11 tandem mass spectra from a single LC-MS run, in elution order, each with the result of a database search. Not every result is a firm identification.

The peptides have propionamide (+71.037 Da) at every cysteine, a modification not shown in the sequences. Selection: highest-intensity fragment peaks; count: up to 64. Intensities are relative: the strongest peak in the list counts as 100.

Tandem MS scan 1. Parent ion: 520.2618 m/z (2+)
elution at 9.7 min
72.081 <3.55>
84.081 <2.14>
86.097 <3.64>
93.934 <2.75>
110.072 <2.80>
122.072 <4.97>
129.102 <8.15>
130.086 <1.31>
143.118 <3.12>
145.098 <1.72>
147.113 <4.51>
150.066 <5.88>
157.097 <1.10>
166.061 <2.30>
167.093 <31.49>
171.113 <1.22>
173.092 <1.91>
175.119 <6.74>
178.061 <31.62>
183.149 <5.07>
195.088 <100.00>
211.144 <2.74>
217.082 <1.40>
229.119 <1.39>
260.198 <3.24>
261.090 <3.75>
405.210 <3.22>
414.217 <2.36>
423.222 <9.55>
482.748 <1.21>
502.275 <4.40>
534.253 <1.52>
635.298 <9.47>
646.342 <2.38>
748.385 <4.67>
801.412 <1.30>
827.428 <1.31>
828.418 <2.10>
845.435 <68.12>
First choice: GHPLTETER
Confidence: near certain
Modifications: none | Chemical formula: C43H70N14O16 | Protein: Propionyl-CoA carboxylase alpha chain, mitochondrial (PCCA, A0A3Q1LYL5)
Peak assignments: 86.097 is immonium L/I; 110.072 is immonium H; 167.093 is a2; 175.119 is y1; 183.149 is int. PL-28; 195.088 is b2; 211.144 is int. PL; 405.210 is y3; 414.217 is y7-18^2; 423.222 is y7^2; 482.748 is y8-18^2; 534.253 is y4; 635.298 is y5; 748.385 is y6; 827.428 is y7-18; 828.418 is y7-17; 845.435 is y7

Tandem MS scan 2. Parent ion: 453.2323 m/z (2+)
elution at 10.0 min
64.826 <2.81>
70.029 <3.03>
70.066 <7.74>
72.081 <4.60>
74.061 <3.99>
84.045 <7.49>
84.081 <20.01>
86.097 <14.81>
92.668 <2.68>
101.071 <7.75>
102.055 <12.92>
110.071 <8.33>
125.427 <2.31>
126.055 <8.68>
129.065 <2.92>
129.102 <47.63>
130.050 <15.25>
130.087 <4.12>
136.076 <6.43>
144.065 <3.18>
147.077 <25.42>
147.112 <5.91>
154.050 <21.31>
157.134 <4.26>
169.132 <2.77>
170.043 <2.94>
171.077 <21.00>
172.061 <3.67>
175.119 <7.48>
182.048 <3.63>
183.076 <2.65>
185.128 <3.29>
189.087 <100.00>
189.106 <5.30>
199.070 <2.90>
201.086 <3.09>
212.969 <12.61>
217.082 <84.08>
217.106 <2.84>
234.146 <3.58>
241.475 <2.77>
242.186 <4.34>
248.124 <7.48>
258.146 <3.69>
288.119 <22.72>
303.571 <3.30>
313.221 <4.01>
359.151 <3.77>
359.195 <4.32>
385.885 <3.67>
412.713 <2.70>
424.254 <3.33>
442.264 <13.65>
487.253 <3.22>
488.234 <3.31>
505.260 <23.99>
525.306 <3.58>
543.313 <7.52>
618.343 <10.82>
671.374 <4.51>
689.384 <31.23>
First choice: SEAIKETQ
Confidence: near certain
Modifications: none | Chemical formula: C37H64N10O16 | Protein: Small ribosomal subunit protein uS15m (MRPS15, P82913)
Peak assignments: 74.061 is immonium T; 84.045 is immonium E-18; 84.081 is immonium K-17; 86.097 is immonium L/I; 101.071 is immonium Q; 102.055 is immonium E; 129.065 is y1-18; 130.050 is y1-17; 147.077 is y1; 157.134 is int. AI-28; 183.076 is int. EA-18; 185.128 is int. AI; 189.087 is a2; 199.070 is b2-18; 201.086 is int. EA; 217.082 is b2; 242.186 is int. IK; 248.124 is y2; 258.146 is int. KE; 288.119 is b3; 313.221 is int. AIK; 359.151 is y3-18; 442.264 is int. EAIK; 487.253 is y4-18; 488.234 is y4-17; 505.260 is y4; 618.343 is y5; 671.374 is y6-18; 689.384 is y6

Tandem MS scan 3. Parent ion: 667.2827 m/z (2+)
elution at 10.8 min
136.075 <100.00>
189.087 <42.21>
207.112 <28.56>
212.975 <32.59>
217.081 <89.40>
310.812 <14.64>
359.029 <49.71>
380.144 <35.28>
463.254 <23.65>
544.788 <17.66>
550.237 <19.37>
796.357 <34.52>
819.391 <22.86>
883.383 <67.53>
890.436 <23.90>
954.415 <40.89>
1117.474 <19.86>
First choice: SEYASGM[Oxidation]ETGGTK
Confidence: very likely
Modifications: oxidation on M7 | Chemical formula: C53H84N14O24S | Protein: ATP-dependent RNA helicase (DDX31, A0AAA9RRF7)
Peak assignments: 136.075 is immonium Y; 189.087 is a2; 217.081 is b2; 380.144 is b3; 463.254 is y5; 550.237 is y11-18^2; 796.357 is y8; 883.383 is y9; 954.415 is y10; 1117.474 is y11

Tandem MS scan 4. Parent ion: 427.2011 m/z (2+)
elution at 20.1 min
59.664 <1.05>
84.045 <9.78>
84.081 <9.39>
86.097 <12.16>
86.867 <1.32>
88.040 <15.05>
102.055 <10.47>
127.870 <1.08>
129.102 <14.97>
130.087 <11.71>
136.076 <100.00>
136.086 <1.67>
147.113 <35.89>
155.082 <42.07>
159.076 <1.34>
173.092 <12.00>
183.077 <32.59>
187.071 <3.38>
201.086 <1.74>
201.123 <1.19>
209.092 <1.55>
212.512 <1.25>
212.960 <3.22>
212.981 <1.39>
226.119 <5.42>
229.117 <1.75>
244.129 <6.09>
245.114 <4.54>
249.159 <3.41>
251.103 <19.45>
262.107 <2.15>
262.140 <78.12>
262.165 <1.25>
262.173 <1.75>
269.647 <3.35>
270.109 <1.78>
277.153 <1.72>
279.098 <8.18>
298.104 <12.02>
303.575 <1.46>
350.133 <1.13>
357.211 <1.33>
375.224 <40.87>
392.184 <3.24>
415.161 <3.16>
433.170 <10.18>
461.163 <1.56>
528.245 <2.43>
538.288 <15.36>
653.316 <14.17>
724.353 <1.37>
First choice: EADYIDK
Confidence: near certain
Modifications: none | Chemical formula: C37H56N8O15 | Protein: Zeta-crystallin (CRYZ, O97764)
Peak assignments: 84.045 is immonium E-18; 84.081 is immonium K-17; 86.097 is immonium L/I; 88.040 is immonium D; 102.055 is a1; 129.102 is y1-18; 130.087 is y1-17; 136.076 is immonium Y; 147.113 is y1; 159.076 is int. AD-28; 173.092 is a2; 183.077 is b2-18; 187.071 is int. AD; 201.086 is b2; 201.123 is int. ID-28; 229.117 is int. ID; 244.129 is y2-18; 245.114 is y2-17; 249.159 is int. YI-28; 251.103 is int. DY-28; 262.140 is y2; 269.647 is y4^2; 277.153 is int. YI; 279.098 is int. DY; 298.104 is b3-18; 350.133 is int. ADY; 357.211 is y3-18; 375.224 is y3; 392.184 is int. DYI; 461.163 is b4-18; 538.288 is y4; 653.316 is y5; 724.353 is y6

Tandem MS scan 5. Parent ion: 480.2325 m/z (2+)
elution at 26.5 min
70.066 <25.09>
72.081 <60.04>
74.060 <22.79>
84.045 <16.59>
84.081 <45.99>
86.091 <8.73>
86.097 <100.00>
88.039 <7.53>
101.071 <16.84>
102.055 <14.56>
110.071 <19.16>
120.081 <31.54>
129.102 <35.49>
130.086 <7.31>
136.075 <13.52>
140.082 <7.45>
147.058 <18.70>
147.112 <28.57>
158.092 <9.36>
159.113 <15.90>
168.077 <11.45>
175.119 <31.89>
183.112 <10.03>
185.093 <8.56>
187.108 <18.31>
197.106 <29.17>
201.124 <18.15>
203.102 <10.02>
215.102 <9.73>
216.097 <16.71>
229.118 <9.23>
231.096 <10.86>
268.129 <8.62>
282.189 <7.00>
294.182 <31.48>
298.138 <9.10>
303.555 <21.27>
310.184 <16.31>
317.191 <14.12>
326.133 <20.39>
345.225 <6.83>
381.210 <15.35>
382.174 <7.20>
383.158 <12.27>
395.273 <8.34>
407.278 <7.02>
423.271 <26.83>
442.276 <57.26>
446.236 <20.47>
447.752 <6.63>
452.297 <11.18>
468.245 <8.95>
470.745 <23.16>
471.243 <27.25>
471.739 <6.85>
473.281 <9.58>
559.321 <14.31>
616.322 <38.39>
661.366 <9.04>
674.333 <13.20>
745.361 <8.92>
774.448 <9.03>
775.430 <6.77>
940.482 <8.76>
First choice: [Acetyl]-ATECPAVR
Confidence: near certain
Modifications: acetylation on the N-terminus | Chemical formula: C39H66N12O14S | Protein: Galactokinase 2 (GALK2, A0A3Q1M891)
Peak assignments: 70.066 is immonium P; 72.081 is immonium V; 74.060 is immonium T; 84.045 is immonium E-18; 102.055 is immonium E; 158.092 is y1-17; 175.119 is y1; 187.108 is a2; 215.102 is b2; 326.133 is b3-18; 345.225 is y3; 442.276 is y4; 616.322 is y5; 745.361 is y6

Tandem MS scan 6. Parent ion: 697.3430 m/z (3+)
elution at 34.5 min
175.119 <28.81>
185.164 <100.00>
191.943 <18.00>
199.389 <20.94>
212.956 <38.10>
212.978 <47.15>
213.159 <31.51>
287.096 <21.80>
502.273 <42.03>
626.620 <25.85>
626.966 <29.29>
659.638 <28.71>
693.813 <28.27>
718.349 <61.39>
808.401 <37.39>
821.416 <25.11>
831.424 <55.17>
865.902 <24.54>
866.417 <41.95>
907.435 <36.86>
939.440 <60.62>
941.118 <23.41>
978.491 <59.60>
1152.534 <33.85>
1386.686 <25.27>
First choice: LVM[Oxidation]DKTPHCFLTDQGAAR
Confidence: near certain
Modifications: oxidation on M3 | Chemical formula: C89H144N26O28S2 | Protein: Isoaspartyl peptidase/L-asparaginase (ASRGL1, Q32LE5)
Peak assignments: 175.119 is y1; 185.164 is a2; 213.159 is b2; 502.273 is y5; 626.620 is y16^3; 718.349 is y7; 808.401 is y14^2; 831.424 is y8; 865.902 is y15^2; 907.435 is y16-64^2; 939.440 is y16^2; 978.491 is y9; 1152.534 is y10; 1386.686 is y12

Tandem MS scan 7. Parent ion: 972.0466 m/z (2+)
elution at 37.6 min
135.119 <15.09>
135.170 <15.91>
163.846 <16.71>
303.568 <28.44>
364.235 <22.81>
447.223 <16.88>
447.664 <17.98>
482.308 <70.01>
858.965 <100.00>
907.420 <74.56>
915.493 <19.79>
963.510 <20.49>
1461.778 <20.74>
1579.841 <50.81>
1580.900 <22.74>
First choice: ILHGEQYLELHKPIPR
Confidence: very likely
Modifications: none | Chemical formula: C90H143N25O23
Peak assignments: 364.235 is b3; 482.308 is y4; 858.965 is y14^2; 915.493 is y15^2; 1461.778 is b12; 1579.841 is y13

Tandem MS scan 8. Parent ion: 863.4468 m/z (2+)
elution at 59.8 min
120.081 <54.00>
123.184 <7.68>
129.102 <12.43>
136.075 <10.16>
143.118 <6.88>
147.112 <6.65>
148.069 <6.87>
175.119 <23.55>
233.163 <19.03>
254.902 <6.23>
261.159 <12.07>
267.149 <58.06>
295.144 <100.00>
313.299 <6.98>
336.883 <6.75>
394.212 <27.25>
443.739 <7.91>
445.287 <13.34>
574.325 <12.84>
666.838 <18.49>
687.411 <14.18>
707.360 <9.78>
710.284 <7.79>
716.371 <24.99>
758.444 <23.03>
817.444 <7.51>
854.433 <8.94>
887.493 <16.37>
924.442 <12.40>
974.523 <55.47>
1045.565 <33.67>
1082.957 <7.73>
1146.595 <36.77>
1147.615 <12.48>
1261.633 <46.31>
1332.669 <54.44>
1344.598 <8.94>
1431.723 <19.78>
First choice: FFVADTASEALEAAKR
Confidence: near certain
Modifications: none | Chemical formula: C77H120N20O25 | Protein: Succinate-CoA ligase subunit beta (LOC283398, A5D9G3)
Peak assignments: 120.081 is immonium F; 175.119 is y1; 267.149 is a2; 295.144 is b2; 394.212 is b3; 445.287 is y4; 574.325 is y5; 666.838 is y13^2; 687.411 is y6; 707.360 is y14-18^2; 716.371 is y14^2; 758.444 is y7; 854.433 is precursor-18^2; 887.493 is y8; 974.523 is y9; 1045.565 is y10; 1146.595 is y11; 1261.633 is y12; 1332.669 is y13; 1431.723 is y14

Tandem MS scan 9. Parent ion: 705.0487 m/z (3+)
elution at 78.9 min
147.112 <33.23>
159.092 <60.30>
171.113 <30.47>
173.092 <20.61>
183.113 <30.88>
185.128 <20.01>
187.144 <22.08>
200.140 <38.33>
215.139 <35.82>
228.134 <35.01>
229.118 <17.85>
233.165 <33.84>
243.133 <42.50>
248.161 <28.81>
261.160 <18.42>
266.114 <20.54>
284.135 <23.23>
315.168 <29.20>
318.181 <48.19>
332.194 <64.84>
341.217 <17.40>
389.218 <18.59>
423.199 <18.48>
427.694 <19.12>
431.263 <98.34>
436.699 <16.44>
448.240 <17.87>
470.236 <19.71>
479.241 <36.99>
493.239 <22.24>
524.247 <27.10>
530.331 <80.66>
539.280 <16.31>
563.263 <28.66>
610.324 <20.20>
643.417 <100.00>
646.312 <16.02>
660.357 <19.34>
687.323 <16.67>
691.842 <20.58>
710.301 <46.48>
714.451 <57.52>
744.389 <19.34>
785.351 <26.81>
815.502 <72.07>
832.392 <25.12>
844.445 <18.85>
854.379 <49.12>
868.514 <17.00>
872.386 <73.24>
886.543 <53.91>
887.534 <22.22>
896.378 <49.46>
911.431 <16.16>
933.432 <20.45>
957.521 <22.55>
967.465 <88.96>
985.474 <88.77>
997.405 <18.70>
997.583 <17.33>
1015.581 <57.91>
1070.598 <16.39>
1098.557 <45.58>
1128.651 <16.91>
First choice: ADVHTFNSLIEATALVVNAK
Confidence: near certain
Modifications: none | Chemical formula: C94H153N25O30 | Protein: Small ribosomal subunit protein mS39 (PTCD3, Q2KI62)
Peak assignments: 147.112 is y1; 173.092 is int. AT; 185.128 is int. AL; 200.140 is y2-18; 215.139 is int. IE-28; 243.133 is int. IE; 315.168 is y3-17; 332.194 is y3; 423.199 is b4; 427.694 is b8-18^2; 431.263 is y4; 436.699 is b8^2; 493.239 is b9^2; 524.247 is b5; 530.331 is y5; 643.417 is y6; 691.842 is b13-17^2; 714.451 is y7; 785.351 is b7; 815.502 is y8; 854.379 is b8-18; 868.514 is y9-18; 872.386 is b8; 886.543 is y9; 967.465 is b9-18; 985.474 is b9; 1015.581 is y10; 1098.557 is b10; 1128.651 is y11
Probable second peptide in the scan: AVFIQTLDDLTWM[Oxidation]DAETK/3 at m/z 705.01, with 171.113 is b2; 248.161 is y2; 318.181 is b3; 448.240 is y4; 563.263 is y5; 710.301 is y6; 896.378 is y7

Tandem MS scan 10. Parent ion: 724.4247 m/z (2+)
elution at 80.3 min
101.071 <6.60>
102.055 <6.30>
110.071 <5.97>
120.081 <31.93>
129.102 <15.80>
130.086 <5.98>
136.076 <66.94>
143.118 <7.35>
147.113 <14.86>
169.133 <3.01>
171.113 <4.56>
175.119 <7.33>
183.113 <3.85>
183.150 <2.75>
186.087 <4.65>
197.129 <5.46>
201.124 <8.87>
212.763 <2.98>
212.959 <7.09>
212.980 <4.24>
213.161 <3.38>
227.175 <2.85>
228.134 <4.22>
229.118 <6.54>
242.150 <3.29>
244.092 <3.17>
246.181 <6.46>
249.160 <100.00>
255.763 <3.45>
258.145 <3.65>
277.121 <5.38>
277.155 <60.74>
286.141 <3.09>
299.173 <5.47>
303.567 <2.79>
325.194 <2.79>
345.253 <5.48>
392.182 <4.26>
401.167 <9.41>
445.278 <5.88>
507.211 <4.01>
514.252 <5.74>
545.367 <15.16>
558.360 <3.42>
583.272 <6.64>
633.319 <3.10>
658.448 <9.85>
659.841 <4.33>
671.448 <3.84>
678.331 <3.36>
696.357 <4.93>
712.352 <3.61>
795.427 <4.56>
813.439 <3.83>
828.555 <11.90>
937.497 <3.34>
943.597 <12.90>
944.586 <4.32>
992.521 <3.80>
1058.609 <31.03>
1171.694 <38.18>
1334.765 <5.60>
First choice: IYIDDGLISLVVK
Confidence: near certain
Modifications: none | Chemical formula: C68H114N14O20 | Protein: Pyruvate kinase (PKLR, A0AAA9SCU3)
Peak assignments: 129.102 is y1-18; 130.086 is y1-17; 136.076 is immonium Y; 143.118 is int. GL-28; 147.113 is y1; 171.113 is int. GL; 183.113 is int. IS-18; 201.124 is int. IS; 213.161 is int. LV; 227.175 is int. LI; 229.118 is int. ID; 246.181 is y2; 249.160 is a2; 277.155 is b2; 286.141 is int. DGL; 345.253 is y3; 392.182 is int. YID; 401.167 is int. IDDG; 507.211 is int. YIDD; 545.367 is y5; 658.448 is y6; 828.555 is y8; 1058.609 is y10; 1171.694 is y11; 1334.765 is y12

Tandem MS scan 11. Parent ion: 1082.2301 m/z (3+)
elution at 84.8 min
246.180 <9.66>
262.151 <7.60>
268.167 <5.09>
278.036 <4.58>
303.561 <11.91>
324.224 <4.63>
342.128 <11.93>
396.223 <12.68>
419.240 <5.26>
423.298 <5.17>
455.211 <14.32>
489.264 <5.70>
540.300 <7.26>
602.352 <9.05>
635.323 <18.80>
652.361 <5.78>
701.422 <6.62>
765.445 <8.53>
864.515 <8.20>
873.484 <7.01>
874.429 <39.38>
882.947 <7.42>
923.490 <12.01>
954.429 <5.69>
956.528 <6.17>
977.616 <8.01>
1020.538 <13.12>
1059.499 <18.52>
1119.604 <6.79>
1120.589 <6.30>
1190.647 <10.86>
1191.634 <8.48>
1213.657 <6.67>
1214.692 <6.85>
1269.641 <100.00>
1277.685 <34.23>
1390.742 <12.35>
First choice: VLPLLQEALSAYFDSTNIPLGQPETEGVSR
Confidence: toss-up
Peak assignments: 262.151 is y2; 268.167 is int. PLG; 396.223 is int. PLGQ; 423.298 is b4; 635.323 is y12^2; 652.361 is int. PLLQEA; 864.515 is b8; 874.429 is y8; 977.616 is b9; 1059.499 is y10; 1269.641 is y12
Probable second peptide in the scan: DTTPDELLSAVM[Oxidation]TAVLQDVK/2 at m/z 1081.54, with 246.180 is y2; 489.264 is y4; 602.352 is y5; 701.422 is y6; 1020.538 is y9; 1119.604 is y10; 1190.647 is y11; 1277.685 is y12

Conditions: The sample was taken from Bos taurus. Sample conditions: strain: German Holstein; material: kidney cortex and medulla; medium: total mixed ration, 15% crude protein. Protein digestion was performed with trypsin. Acquired on Q Exactive HF.